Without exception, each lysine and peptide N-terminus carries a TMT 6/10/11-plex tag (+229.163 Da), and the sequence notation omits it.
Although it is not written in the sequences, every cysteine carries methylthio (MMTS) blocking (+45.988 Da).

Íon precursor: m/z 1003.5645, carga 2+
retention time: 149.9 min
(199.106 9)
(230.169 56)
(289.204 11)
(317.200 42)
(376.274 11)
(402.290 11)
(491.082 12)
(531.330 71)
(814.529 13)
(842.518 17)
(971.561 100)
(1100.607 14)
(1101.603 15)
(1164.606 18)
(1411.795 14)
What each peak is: y1 = 376.274 | y8 = 1164.606 | b1 = 317.200 | b3 = 531.330 | b6 = 842.518 | y8-CH4SO = 1100.607 | y11-CH4SO = 1411.795 | a1 = 289.204 | a2 = 402.290 | prec-CH4SO^2+ = 971.561 | int. TP = 199.106 | tag ion = 230.169 | y8-CH4SO 13C = 1101.603
Possible sequences:
#1 SLTPTLPM(+15.99)ESTLNK: fairly high
Modified residues: oxidation on M8; Formula: C82[13C]8H154N18[15N]2O28S; Theoretical neutral mass: 2005.1171 Da; Precursor mass error: -1.3 ppm; Intensity explained: 94%; Backbone bonds with an ion: 4 of 13; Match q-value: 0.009; Protein match: Calpastatin (Cast, P27321); Location: 171-184; Precursor neutral mass: 2005.114 Da; Order not fixed by the main ion series: L2-T3, P4-L6, P7-N13

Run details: The study covers Mus musculus and Rattus norvegicus. Digest: trypsin. Run on Q Exactive HF.